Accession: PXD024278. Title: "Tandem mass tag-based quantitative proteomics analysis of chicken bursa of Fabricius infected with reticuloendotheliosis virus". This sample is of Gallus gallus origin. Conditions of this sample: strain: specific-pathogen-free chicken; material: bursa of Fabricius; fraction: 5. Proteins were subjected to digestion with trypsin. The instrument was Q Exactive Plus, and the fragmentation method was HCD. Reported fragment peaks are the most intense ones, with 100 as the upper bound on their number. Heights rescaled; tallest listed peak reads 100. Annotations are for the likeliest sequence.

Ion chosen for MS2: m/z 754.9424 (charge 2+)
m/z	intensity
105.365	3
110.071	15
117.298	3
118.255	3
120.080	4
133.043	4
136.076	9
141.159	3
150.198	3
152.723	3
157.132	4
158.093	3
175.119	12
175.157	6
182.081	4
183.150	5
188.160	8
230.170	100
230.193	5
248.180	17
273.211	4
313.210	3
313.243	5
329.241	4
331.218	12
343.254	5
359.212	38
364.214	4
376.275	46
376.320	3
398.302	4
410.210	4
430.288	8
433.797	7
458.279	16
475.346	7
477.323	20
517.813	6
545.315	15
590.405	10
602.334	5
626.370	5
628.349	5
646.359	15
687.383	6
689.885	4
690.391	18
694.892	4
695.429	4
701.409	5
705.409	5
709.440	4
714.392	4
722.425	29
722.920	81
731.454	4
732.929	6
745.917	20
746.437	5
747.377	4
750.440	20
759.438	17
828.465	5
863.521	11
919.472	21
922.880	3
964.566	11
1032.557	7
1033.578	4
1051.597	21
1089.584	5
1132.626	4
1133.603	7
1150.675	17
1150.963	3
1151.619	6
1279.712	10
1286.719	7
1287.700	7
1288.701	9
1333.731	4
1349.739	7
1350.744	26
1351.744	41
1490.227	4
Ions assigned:
mz,ion
376.275,y1 +K[TMT6plex]
477.323,y2 +T
590.405,y3 +L
750.440,y4 +C[Carbamidomethyl]
863.521,y5 +L
964.566,y6 +T
1051.597,y7 +S
1150.675,y8 +V
359.212,b1 +[TMT6plex]-E
458.279,b2 +V
545.315,b3 +S
646.359,b4 +T
759.438,b5 +L
919.472,b6 +C[Carbamidomethyl]
1032.557,b7 +L
1133.603,b8 +T
628.349,b4-H2O
331.218,a1
430.288,a2
133.043,imm. C(cam)
230.170,intact tag
Proposed peptides:
1. [TMT6plex]-EVSTLC[Carbamidomethyl]LTK[TMT6plex] (almost certain)
Mods: a TMT 6/10/11-plex tag on the N-terminus, carbamidomethylation on C6 and a TMT 6/10/11-plex tag on K9
Mass error: +1.1 ppm
Bonds covered: 8 of 8
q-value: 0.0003
Observed mass: 1507.870 Da
Order taken from the database: none